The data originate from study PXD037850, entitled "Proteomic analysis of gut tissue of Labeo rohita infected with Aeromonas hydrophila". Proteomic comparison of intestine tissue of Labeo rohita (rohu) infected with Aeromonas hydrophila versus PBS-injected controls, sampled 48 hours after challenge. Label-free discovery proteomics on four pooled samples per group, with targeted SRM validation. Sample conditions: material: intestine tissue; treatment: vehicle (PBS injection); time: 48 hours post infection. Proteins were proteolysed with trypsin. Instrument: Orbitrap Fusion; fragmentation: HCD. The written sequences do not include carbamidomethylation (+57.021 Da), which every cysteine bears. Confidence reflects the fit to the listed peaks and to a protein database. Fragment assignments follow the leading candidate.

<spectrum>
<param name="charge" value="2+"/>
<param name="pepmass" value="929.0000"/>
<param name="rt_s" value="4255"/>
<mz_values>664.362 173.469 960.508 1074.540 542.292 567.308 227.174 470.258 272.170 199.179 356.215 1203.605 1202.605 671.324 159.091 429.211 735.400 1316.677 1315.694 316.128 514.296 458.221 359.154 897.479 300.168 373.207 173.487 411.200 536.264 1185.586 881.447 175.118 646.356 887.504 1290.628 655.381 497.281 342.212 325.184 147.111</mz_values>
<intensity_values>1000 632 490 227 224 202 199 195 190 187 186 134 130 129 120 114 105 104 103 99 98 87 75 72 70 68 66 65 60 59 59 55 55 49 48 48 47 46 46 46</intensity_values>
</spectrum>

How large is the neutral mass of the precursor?
In daltons, 1855.985, from (m/z − 1.00728) × 2.

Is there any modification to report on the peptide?
Negative.

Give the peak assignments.
y(6)	664.362
y(9)	960.508
y(10)	1074.540
b(4)	542.292
y(5)	567.308
b(2)	227.174
y(4)	470.258
a(2)	199.179
b(3)	356.215
y(11) isotope	1203.605
y(11)	1202.605
imm W	159.091
internal IEW	429.211
y(7)	735.400
y(12)	1315.694
internal EW	316.128
a(4)	514.296
b(7)	897.479
internal WL	300.168
y(3)	373.207
internal IEW-H2O	411.200
y(11)-NH3	1185.586
y(6)-H2O	646.356
b(5)	655.381
y(1)	147.111

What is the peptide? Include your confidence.
IIEWLQNPQAPPPPEK
Conf.: high, 99%

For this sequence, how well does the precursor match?
The calculated m/z comes out at 928.9989, for an error of +1.2 ppm.

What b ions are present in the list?
b2, b3, b4, b5 and b7.

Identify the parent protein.
Protein disulfide-isomerase A5 (ROHU_017027, A0A498NHN2), residues 369 to 384.

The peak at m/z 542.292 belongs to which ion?
The ion observed at m/z 542.292 is b(4). It represents the first 4 residues (IIEW), charge 1+.